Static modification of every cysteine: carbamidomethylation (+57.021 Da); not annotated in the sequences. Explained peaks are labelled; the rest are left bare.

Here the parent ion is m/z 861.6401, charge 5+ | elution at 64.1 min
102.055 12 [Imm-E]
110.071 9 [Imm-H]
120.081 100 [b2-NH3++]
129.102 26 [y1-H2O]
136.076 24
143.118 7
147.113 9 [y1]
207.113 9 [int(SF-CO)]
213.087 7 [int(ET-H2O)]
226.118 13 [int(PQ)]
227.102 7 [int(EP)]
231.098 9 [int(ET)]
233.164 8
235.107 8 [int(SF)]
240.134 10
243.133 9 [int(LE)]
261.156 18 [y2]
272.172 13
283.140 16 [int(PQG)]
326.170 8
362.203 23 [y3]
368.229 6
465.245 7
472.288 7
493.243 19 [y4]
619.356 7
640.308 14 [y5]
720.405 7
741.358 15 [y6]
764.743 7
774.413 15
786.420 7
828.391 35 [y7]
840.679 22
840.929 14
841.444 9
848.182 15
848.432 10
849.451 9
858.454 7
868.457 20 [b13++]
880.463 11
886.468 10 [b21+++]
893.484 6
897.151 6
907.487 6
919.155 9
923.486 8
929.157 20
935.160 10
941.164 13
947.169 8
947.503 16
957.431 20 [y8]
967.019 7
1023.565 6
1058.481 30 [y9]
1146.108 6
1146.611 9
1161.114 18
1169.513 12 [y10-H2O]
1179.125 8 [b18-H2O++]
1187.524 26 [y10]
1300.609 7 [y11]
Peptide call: VRPQQLVK[Hex]HLQMDIHIFEPQGISFLETESTFMTNK [25%]

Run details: Species in the dataset: Homo sapiens and Mycobacterium tuberculosis H37Rv. EBC lyophilised; 35 µg protein in 5% SDS, TCEP/chloroacetamide, S-Trap trypsin digestion; nanoLC C18 50 cm, 60 min gradient, Q Exactive HF-X DDA top12 HCD; Mascot search against human and M. tuberculosis H37Rv. Sample details: material: exhaled breath condensate; extract: total protein, trypsin digest. Enzymatic digestion was performed using trypsin. The experiment used Q Exactive HF-X as its mass spectrometer.